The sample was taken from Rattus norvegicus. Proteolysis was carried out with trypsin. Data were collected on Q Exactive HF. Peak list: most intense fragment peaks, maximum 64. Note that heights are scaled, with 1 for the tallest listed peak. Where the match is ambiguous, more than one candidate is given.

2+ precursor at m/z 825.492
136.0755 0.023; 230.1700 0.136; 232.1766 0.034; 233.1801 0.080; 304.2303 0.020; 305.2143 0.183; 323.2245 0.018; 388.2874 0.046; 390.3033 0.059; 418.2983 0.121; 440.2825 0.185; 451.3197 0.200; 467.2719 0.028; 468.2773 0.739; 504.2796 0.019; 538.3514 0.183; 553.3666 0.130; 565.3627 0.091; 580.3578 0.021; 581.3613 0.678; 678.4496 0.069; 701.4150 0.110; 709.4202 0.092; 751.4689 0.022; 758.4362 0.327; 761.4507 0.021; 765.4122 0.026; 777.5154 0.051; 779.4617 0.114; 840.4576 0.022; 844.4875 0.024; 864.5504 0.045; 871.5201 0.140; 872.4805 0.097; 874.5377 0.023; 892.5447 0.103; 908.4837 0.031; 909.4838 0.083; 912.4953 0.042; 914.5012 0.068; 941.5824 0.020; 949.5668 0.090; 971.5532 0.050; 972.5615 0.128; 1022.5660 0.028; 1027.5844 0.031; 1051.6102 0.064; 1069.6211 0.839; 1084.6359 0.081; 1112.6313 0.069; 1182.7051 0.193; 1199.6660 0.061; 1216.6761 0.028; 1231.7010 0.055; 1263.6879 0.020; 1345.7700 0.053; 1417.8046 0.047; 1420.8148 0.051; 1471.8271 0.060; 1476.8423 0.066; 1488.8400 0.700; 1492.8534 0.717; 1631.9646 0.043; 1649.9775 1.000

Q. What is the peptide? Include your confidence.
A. [TMTpro]-YLPTLGYSK[TMTpro] [0.99]

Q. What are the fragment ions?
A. 1649.9775 (p) | 1069.6211 (y7) | 468.2773 (b1) | 581.3613 (b2) | 758.4362 (y4) | 451.3197 (y1) | 1182.7051 (y8) | 440.2825 (a1) | 538.3514 (y2) | 305.2143 (whole tag) | 871.5201 (y5) | 553.3666 (a2) | 972.5615 (y6) | 779.4617 (b4) | 701.4150 (y3) | 892.5447 (b5) | 949.5668 (b6) | 1084.6359 (a7) | 1112.6313 (b7) | 1051.6102 (y7-H2O) | 1199.6660 (b8) | 864.5504 (a5) | 874.5377 (b5-H2O) | 136.0755 (immonium Y) | 751.4689 (a4) | 761.4507 (b4-H2O)

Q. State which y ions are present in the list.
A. y1, y2, y3, y4, y5, y6, y7 and y8.